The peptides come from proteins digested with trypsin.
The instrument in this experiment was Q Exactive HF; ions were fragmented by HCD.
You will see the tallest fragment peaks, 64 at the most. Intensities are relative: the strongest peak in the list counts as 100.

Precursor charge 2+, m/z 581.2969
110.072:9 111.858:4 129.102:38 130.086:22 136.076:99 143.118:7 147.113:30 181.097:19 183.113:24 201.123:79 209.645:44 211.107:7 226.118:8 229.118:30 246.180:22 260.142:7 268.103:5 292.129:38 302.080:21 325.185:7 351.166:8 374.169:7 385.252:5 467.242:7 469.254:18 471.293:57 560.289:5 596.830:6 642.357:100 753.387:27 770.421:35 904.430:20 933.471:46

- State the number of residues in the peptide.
  The peptide has 10 residues.

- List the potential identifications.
  EVYQGNPQVK
Confidence in the match: 99%

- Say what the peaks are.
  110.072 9 unassigned
111.858 4 unassigned
129.102 38 y1-H2O
130.086 22 y1-NH3
136.076 99 Y immonium
143.118 7 unassigned
147.113 30 y1
181.097 19 unassigned
183.113 24 unassigned
201.123 79 a2
209.645 44 unassigned
211.107 7 b2-H2O
226.118 8 int. PQ
229.118 30 b2
246.180 22 y2
260.142 7 unassigned
268.103 5 unassigned
292.129 38 int. YQ
302.080 21 unassigned
325.185 7 int. PQV
351.166 8 unassigned
374.169 7 b3-H2O
385.252 5 unassigned
467.242 7 y8++
469.254 18 unassigned
471.293 57 y4
560.289 5 unassigned
596.830 6 unassigned
642.357 100 y6
753.387 27 y7-NH3
770.421 35 y7
904.430 20 unassigned
933.471 46 y8